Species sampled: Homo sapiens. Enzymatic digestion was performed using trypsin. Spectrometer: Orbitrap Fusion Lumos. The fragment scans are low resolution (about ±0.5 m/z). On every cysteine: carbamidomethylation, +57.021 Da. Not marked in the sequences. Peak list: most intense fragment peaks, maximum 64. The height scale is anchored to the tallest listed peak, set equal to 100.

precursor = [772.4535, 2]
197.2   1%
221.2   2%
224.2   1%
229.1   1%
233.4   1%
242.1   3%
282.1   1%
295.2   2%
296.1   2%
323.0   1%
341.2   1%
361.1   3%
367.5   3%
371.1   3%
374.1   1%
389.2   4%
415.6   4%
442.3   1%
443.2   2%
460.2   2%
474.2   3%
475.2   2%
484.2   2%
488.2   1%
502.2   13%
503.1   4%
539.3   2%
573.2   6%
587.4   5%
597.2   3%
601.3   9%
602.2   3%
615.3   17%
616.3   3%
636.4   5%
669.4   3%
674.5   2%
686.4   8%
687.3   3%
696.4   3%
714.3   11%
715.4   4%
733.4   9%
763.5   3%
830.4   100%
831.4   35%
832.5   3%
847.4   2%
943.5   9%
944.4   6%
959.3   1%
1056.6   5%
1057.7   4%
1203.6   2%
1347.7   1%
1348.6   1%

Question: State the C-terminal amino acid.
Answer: Arginine (R).

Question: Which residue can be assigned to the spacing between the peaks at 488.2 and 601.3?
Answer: Measured gap 113.1 versus residue mass 113.1: a match to leucine or isoleucine (L/I).

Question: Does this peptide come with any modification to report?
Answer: No modifications to list.

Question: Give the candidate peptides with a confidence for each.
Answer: VPGSFLLPPPPPVAR, probability 0.99

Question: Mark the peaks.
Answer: 539.3 -> y5 | 636.4 -> y6 +P | 733.4 -> y7 +P | 830.4 -> y8 +P | 415.6 -> y8^2 | 943.5 -> y9 +L | 1056.6 -> y10 +L | 1203.6 -> y11 +F | 488.2 -> b5 | 601.3 -> b6 +L | 714.3 -> b7 +L | 696.4 -> b7-H2O | 573.2 -> a6 | 686.4 -> a7 | 763.5 -> precursor-H2O^2 | 602.2 -> b6 13C | 831.4 -> y8 13C | 944.4 -> y9 13C | 1057.7 -> y10 13C

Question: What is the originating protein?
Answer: Nuclear factor 1 X-type (NFIX, Q14938), residues 427 to 441.

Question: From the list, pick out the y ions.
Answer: y5, y6, y7, y8, y9, y10 and y11.

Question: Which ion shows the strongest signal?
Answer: At m/z 830.4: y8, corresponding to the last 8 residues (PPPPPVAR), charge 1+.